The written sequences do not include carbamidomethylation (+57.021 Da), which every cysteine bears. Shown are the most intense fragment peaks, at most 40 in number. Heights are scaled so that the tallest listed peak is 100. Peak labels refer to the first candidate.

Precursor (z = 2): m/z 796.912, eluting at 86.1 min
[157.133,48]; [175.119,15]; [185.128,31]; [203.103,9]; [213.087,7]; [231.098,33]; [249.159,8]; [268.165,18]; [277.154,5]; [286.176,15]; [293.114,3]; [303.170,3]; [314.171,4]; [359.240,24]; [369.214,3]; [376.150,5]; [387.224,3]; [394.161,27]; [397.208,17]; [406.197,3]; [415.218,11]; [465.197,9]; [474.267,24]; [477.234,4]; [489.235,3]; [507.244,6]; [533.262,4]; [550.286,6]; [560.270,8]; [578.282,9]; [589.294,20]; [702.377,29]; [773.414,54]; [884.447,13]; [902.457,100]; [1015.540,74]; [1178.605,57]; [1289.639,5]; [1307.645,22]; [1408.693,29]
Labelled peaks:
  175.12 y1
  359.24 y3
  474.27 y4
  589.29 y5
  702.38 y6
  773.41 y7
  902.46 y8
  1015.54 y9
  1178.61 y10
  1307.65 y11
  1408.69 y12
  185.13 b2
  286.18 b3
  415.22 b4
  578.28 b5
  884.45 y8-H2O
  1289.64 y11-H2O
  268.17 b3-H2O
  397.21 b4-H2O
  560.27 b5-H2O
  157.13 a2
  387.22 a4
  550.29 a5
  203.10 TE-CO internal
  213.09 TE-H2O internal
  231.10 TE internal
  249.16 YI-CO internal
  277.15 YI internal
  293.11 EY internal
  314.17 IEA internal
  376.15 TEY-H2O internal
  394.16 TEY internal
  406.20 EYI internal
  477.23 YIEA internal
  507.24 ITEY internal
Shortlist:
#1 AITEYIEAIDDALR: 99%
Modified residues: none
From protein: Uncharacterized protein (EHI_083620, C4M946)
Position in protein: 661-674
Precursor neutral mass: 1591.809 Da
Stretches of unproven order: A1-I2, A12-L13

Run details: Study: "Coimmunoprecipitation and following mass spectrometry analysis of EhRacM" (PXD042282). The sample under study is from Entamoeba histolytica HM-1:IMSS. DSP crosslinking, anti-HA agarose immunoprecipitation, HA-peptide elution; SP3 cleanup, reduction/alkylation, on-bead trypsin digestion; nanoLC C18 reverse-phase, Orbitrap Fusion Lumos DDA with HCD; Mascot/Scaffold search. The sample: strain: HM-1:IMSS; material: trophozoites; genotype: empty vector (pEhEx-HA mock); treatment: DSP crosslinking; medium: BIS medium; extract: anti-HA co-immunoprecipitation eluate. Digestion: trypsin. The measurements were made on Orbitrap Fusion Lumos.